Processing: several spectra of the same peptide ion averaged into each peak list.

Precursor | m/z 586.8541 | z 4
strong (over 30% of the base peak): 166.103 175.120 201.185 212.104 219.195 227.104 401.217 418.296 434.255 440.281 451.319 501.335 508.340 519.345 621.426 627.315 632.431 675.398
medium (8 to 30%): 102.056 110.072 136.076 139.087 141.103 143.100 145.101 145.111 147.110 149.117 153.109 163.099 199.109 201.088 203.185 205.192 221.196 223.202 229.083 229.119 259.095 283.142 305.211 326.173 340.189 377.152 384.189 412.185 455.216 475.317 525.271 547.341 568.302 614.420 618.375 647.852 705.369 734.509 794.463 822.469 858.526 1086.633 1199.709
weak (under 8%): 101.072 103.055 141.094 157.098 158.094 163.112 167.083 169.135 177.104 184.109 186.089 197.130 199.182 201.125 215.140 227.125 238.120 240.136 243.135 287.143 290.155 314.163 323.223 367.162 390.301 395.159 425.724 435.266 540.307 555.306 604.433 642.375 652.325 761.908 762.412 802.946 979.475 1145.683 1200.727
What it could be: {"[iTRAQ8plex]-LTIPEVELPNAELLGK[iTRAQ8plex]": 0.99}
Modified residues: an iTRAQ 8-plex tag on the N-terminus and an iTRAQ 8-plex tag on K16; Calculated monoisotopic mass: 2343.3875 Da; Matched intensity: 38%; Bond coverage: 10 of 15
Annotation:
m/z 508.340: y2
m/z 501.335: b2-H2O
m/z 519.345: b2
m/z 632.431: b3
m/z 418.296: b1
m/z 451.319: y1
m/z 621.426: y3
m/z 102.056: E immonium
m/z 283.142: int PNA
m/z 412.185: int PNAE
m/z 305.211: intact tag
m/z 455.216: int PEVE
m/z 614.420: b3-H2O
m/z 568.302: int PEVEL
m/z 326.173: int PEV
m/z 858.526: b5
m/z 525.271: int PNAEL
m/z 1086.633: b7
m/z 734.509: y4
m/z 1199.709: b8
m/z 340.189: int IPE
m/z 604.433: a3
m/z 390.301: a1
m/z 1200.727: b8 13C
m/z 1145.683: y8

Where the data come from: Sample from Escherichia coli. These are HCD spectra.